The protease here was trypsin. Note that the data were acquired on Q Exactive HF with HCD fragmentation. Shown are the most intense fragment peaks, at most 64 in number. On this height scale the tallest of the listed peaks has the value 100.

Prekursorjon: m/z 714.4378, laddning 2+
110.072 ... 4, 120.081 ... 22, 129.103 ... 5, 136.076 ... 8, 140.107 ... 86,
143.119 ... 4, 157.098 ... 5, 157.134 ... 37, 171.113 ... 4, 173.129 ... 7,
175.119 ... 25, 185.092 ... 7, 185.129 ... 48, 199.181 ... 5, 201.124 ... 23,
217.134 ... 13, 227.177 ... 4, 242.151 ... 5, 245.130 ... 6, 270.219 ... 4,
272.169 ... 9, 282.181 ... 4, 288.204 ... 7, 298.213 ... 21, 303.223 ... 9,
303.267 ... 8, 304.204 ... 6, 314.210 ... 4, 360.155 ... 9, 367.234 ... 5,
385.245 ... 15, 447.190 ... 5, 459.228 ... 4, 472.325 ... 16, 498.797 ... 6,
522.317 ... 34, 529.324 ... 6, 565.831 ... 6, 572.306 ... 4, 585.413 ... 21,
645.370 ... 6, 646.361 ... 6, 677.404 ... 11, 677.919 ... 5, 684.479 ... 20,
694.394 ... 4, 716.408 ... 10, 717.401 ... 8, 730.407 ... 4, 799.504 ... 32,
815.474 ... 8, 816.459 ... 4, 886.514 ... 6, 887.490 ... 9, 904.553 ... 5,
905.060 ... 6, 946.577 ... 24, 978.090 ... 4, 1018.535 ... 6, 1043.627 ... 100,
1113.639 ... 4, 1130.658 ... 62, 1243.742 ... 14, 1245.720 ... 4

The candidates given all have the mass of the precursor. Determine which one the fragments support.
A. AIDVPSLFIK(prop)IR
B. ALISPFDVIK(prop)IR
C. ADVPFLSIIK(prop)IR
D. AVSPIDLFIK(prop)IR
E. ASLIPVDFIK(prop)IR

It is B, ALISPFDVIK(prop)IR.

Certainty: fairly confident, 90%
What each peak is: 120.081 is immonium F, 157.098 is int(SP-CO), 157.134 is a2, 173.129 is int(IS-CO), 175.119 is y1, 185.092 is int(SP), 185.129 is b2, 199.181 is int(LI-CO), 201.124 is int(IS), 217.134 is int(PF-CO), 227.177 is int(LI), 245.130 is int(PF), 270.219 is a3, 288.204 is y2, 298.213 is b3, 314.210 is int(LIS), 360.155 is int(PFD), 367.234 is b4-H2O, 385.245 is b4, 447.190 is int(SPFD), 459.228 is int(PFDV), 472.325 is y3, 522.317 is y8^2+, 565.831 is y9^2+, 572.306 is int(PFDVI), 585.413 is y4, 684.479 is y5, 799.504 is y6, 946.577 is y7, 1043.627 is y8, 1113.639 is y9-NH3, 1130.658 is y9, 1243.742 is y10